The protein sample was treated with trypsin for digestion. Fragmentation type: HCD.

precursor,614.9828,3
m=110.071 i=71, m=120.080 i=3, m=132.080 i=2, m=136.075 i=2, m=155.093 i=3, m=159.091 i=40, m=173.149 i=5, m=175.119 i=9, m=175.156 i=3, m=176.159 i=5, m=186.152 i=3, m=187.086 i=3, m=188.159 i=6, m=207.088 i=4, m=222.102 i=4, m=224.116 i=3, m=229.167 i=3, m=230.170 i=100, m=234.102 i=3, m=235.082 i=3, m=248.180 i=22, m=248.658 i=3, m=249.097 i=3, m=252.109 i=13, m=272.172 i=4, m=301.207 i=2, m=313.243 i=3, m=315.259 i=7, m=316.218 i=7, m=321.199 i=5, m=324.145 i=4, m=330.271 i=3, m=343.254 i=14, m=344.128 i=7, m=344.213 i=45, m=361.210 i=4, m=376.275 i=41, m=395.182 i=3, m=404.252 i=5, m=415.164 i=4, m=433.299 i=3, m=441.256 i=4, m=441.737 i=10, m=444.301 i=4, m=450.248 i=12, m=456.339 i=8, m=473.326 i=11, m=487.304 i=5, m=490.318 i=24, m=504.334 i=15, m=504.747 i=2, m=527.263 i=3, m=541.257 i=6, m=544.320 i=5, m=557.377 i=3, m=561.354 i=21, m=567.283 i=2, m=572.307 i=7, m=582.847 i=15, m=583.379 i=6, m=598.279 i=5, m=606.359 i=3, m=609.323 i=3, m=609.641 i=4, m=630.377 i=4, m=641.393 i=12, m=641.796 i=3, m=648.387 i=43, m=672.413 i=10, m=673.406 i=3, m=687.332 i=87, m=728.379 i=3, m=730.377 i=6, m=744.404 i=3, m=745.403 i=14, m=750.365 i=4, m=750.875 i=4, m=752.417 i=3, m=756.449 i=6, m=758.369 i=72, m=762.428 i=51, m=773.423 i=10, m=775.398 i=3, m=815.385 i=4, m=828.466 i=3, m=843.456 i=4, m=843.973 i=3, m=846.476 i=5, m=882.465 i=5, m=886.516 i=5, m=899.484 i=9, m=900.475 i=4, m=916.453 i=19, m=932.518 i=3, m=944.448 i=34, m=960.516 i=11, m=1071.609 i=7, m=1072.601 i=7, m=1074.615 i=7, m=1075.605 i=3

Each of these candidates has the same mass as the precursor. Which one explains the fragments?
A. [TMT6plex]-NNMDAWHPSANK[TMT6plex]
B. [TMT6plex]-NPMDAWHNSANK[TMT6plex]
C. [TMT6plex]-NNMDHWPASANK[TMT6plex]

Answer: B ([TMT6plex]-NPMDAWHNSANK[TMT6plex]). Matched b and y ion counts: 8 for A, 16 for B and 8 for C.

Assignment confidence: very high
Labelled peaks:
mz,ion
230.17,intact tag
687.33,b4+
758.37,b5+
110.07,immonium H
762.43,y5+
344.21,b1+
648.39,y4+
376.28,y1+
159.09,immonium W
944.45,b6+
490.32,y2+
561.35,y3+
916.45,a6+
745.40,y5-NH3+
252.11,int. HN
450.25,y6++
441.74,y6-NH3++
899.48,y6+
344.13,int. PMD
572.31,b3+
316.22,a1+
730.38,a5+
541.26,b7++
598.28,b8++
882.47,y6-NH3+
415.16,int. PMDA
324.15,int. WH
750.37,y11++
630.38,y4-H2O+
641.80,b9++
395.18,int. AWH
224.12,int. HN-CO